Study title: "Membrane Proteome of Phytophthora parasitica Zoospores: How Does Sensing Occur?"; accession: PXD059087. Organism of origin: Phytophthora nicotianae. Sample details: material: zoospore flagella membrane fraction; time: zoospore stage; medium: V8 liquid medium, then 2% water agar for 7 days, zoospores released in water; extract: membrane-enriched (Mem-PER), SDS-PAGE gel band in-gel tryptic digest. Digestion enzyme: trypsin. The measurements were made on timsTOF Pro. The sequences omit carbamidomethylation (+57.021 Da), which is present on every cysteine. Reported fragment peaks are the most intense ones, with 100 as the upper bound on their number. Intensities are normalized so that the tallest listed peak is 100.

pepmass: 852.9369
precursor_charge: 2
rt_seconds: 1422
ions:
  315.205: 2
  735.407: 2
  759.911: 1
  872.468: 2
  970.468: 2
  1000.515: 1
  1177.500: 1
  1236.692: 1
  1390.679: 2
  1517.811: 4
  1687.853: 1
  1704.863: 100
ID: FSEELVQHSSFVPAK [high]
Mods: none | Chemical formula: C78H117N19O24 | Precursor error: +4.3 ppm | Bonds covered: 3 of 14 | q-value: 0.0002
Peak assignments: y3 = 315.205, y7 = 735.407, y8 = 872.468, b8 = 970.468, b12 = 1390.679, precursor = 1704.863